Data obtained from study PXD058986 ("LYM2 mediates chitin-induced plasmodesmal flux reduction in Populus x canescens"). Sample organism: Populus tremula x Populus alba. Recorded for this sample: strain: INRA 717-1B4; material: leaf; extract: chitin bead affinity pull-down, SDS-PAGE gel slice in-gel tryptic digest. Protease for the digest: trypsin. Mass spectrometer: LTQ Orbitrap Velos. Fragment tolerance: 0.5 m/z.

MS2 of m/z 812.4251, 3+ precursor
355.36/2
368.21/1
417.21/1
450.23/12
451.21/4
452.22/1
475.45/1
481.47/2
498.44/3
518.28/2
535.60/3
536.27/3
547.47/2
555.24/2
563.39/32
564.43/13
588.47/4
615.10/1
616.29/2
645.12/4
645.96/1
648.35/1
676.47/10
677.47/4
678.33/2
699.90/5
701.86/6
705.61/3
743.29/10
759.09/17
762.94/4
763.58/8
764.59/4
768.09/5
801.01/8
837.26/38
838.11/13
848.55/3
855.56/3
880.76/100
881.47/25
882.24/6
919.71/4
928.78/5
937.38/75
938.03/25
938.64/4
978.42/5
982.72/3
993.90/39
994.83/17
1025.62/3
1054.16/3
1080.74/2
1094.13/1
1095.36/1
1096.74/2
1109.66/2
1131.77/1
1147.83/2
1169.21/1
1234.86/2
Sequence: [-17.0265]-QPLQLLSGVDILGNASSALGHM[+15.9949]SK (strong)
Elemental formula: C105H175N29O35S
Calculated mass: 2434.2526 Da
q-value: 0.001
Stretches of unproven order: Q1-Q4, G8-V9, D10-I11, G13-G20, H21-K24
Explained peaks: y18 2+ 880.76, y19 2+ 937.38, y20 2+ 993.90, y17 2+ 837.26, b5 563.39, y15 2+ 759.09, b5 isotope 564.43, b4 450.23, y22 3+ or b15-H2O 2+ 743.29, b6 676.47, b7 763.58, b7 isotope 764.59, y13 2+ 645.12, b9 919.71, b4 isotope 451.21, b6 isotope 677.47, y12 2+ 588.47, b11 1147.83, y4 518.28